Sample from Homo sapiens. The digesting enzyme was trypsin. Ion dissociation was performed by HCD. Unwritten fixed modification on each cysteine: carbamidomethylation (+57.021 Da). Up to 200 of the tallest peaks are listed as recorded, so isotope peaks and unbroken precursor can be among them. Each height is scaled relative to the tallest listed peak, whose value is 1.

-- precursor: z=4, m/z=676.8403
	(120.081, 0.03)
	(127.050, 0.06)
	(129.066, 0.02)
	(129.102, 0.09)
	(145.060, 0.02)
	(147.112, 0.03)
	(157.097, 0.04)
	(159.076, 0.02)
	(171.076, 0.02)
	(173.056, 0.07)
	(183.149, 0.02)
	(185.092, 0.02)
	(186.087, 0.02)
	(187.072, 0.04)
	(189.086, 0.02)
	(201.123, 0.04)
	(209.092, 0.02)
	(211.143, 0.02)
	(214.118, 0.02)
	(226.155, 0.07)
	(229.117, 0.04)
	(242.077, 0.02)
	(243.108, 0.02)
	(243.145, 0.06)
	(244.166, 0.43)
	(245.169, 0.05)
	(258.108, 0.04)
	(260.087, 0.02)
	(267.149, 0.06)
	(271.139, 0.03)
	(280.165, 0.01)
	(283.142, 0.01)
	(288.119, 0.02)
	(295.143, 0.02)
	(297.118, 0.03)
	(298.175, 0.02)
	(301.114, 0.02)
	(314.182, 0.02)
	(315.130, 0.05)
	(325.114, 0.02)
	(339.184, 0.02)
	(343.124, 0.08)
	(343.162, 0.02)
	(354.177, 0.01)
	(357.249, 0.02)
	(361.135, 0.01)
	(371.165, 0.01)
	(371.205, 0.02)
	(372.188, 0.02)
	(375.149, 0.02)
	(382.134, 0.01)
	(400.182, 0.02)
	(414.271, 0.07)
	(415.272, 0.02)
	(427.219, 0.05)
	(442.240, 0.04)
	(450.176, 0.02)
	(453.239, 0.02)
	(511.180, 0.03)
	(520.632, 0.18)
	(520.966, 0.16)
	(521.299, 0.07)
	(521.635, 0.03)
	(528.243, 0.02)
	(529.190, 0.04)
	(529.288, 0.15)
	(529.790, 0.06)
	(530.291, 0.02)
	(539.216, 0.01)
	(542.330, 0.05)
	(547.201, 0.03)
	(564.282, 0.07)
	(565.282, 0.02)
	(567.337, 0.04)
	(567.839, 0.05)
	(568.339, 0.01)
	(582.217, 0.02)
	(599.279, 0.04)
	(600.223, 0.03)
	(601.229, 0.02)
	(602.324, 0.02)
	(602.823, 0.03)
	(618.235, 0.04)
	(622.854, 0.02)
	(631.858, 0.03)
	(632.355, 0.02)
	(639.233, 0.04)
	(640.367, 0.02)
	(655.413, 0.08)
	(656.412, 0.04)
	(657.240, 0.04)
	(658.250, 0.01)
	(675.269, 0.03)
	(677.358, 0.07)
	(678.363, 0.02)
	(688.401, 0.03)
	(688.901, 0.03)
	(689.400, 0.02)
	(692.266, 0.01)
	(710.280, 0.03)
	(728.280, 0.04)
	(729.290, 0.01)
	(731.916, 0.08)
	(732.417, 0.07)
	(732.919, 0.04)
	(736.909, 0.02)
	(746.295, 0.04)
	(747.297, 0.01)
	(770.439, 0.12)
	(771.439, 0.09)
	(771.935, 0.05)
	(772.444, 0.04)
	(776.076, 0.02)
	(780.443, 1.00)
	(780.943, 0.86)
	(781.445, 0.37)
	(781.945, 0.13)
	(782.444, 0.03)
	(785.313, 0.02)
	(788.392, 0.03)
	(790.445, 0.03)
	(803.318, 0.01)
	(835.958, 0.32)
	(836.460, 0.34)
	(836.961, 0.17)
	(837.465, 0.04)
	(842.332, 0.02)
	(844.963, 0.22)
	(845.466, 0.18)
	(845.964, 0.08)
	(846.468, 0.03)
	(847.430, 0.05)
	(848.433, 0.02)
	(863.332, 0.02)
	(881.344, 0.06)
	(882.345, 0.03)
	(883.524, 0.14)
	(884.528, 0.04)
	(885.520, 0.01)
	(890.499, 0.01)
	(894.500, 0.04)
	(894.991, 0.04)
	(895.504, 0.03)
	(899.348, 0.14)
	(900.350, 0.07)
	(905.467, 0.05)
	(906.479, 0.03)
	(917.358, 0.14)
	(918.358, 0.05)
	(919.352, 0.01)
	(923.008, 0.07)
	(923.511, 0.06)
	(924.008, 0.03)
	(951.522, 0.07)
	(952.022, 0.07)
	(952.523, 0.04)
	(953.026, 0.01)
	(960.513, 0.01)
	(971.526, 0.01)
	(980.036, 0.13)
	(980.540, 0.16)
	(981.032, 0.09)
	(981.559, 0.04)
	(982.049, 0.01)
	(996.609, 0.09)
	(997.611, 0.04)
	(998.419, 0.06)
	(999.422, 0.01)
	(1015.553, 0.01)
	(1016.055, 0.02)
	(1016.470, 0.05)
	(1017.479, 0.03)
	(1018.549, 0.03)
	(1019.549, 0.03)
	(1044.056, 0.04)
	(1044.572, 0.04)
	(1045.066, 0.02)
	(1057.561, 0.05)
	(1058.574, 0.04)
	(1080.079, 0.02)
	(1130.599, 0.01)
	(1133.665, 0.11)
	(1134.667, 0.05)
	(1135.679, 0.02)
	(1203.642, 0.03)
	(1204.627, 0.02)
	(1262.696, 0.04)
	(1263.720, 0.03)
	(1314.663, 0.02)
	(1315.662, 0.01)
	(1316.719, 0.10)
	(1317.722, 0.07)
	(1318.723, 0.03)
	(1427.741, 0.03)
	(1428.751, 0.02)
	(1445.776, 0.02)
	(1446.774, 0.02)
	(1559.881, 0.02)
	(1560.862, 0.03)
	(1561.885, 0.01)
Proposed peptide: GDSTGEAGAGGGVEPSLEHLLDIQGLPK (confident)
Calculated monoisotopic mass: 2703.3352 Da | Intensity explained: 77% | Cleavages seen: 25 of 27 | Taxon: Homo sapiens | Neutral mass: 2703.332 Da | Residues the ladder does not order: G1-D2, G5-E6
Peaks accounted for:
147.11  y1
244.17  y2
357.25  y3
414.27  y4
542.33  y5
655.41  y6
770.44  y7
883.52  y8
996.61  y9
1133.67  y10
567.34  y10^2
631.86  y11^2
688.40  y12^2
731.92  y13^2
1559.88  y14
780.44  y14^2
520.63  y14^3
844.96  y15^2
894.50  y16^2
923.01  y17^2
951.52  y18^2
980.04  y19^2
1015.55  y20^2
1044.06  y21^2
173.06  b2
260.09  b3
361.14  b4
547.20  b6
618.24  b7
746.30  b9
803.32  b10
917.36  b12
129.10  y1-H2O
226.16  y2-H2O
622.85  y11-H2O^2
835.96  y15-H2O^2
971.53  y19-NH3^2
242.08  b3-H2O
343.12  b4-H2O
529.19  b6-H2O
600.22  b7-H2O
728.28  b9-H2O
785.31  b10-H2O
842.33  b11-H2O
899.35  b12-H2O
998.42  b13-H2O
1016.47  b22-H2O^2
145.06  a2
129.07  internal AG
157.10  internal GV
159.08  internal TG
171.08  internal ST-H2O
183.15  internal LP-CO
185.09  internal PS
186.09  internal QG
187.07  internal GE
189.09  internal ST
201.12  internal SL
211.14  internal LP
214.12  internal GGV
229.12  internal VE
243.11  internal GAGG
258.11  internal GEA
271.14  internal GGGV
280.17  internal PSL-H2O
288.12  internal TGE
298.18  internal PSL
315.13  internal GEAG
343.16  internal GGVE
375.15  internal STGE
427.22  internal EPSL
677.36  internal PSLEHL
245.17  y2 iso1
415.27  y4 iso1
520.97  y14^3 iso1
521.30  y14^3 iso2
521.64  y14^3 iso3
567.84  y10^2 iso1
568.34  y10^2 iso2
601.23  b7-H2O iso1
632.36  y11^2 iso1
656.41  y6 iso1
678.36  internal PSLEHL iso1
688.90  y12^2 iso1
689.40  y12^2 iso2
732.42  y13^2 iso1
732.92  y13^2 iso2
747.30  b9 iso1
771.44  y7 iso1
772.44  y7 iso2
780.94  y14^2 iso1
781.45  y14^2 iso2
781.95  y14^2 iso3
836.46  y15-H2O^2 iso1
836.96  y15-H2O^2 iso2
837.47  y15-H2O^2 iso3
845.47  y15^2 iso1
845.96  y15^2 iso2
846.47  y15^2 iso3
884.53  y8 iso1
900.35  b12-H2O iso1
918.36  b12 iso1
923.51  y17^2 iso1
924.01  y17^2 iso2
952.02  y18^2 iso1
952.52  y18^2 iso2
953.03  y18^2 iso3
980.54  y19^2 iso1
997.61  y9 iso1
999.42  b13-H2O iso1
1016.06  y20^2 iso1
1134.67  y10 iso1
1135.68  y10 iso2